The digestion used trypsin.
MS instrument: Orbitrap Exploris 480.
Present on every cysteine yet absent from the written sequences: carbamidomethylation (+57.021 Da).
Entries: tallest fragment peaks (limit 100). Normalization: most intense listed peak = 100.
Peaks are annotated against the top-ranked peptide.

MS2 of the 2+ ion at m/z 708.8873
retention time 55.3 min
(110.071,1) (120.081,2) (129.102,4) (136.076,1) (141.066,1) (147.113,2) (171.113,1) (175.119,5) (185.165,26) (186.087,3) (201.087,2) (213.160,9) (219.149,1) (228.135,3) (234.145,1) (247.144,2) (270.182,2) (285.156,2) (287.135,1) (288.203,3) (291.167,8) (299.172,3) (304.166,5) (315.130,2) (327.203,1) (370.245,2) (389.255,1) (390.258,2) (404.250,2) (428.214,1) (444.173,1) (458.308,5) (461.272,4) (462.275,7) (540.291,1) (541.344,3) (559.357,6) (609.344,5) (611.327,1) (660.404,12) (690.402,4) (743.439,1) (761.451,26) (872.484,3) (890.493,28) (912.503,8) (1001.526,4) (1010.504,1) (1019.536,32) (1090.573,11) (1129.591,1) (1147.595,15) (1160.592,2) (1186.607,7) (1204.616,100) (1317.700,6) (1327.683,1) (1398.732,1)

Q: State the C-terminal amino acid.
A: The residue is arginine (R).

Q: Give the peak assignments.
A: y12 = 1204.616; y9 = 1019.536; y8 = 890.493; a2 = 185.165; y7 = 761.451; y11 = 1147.595; y6 = 660.404; y10 = 1090.573; b2 = 213.160; y12-H2O = 1186.607; y13 = 1317.700; y5 = 559.357; y1 = 175.119; y4 = 458.308; y9-H2O = 1001.526; y8-H2O = 872.484; int LGG = 228.135; int LGGA = 299.172; y5-H2O = 541.344; y2 = 288.203; int GGA = 186.087; int GGAE = 315.130; b3 = 270.182; int AE = 201.087; int LG = 171.113; b4 = 327.203; y7-H2O = 743.439

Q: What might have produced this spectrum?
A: VLGGAEETTTGILR
P(correct): 99%

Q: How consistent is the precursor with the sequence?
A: The computed m/z is 708.8883; the error is therefore -1.4 ppm.

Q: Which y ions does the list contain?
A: y1, y2, y4, y5, y6, y7, y8, y9, y10, y11, y12 and y13.

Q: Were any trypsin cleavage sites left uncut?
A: Count: 0.